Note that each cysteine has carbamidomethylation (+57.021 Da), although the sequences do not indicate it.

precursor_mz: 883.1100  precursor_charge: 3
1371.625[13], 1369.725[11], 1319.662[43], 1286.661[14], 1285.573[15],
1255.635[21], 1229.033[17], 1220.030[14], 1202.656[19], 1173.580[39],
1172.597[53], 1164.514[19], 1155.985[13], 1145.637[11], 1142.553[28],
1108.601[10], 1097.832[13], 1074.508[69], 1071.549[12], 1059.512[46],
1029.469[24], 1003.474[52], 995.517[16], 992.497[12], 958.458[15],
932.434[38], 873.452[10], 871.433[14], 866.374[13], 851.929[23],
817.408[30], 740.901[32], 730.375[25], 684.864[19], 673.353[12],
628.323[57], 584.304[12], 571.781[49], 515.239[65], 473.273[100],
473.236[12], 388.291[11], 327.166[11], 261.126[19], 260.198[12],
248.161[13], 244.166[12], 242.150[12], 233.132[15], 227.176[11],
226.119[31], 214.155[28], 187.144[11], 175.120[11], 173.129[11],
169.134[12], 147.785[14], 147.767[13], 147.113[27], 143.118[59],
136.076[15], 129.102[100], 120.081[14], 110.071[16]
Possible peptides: unidentified

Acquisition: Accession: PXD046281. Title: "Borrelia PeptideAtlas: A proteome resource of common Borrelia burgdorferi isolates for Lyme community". The sample was prepared from Borreliella burgdorferi.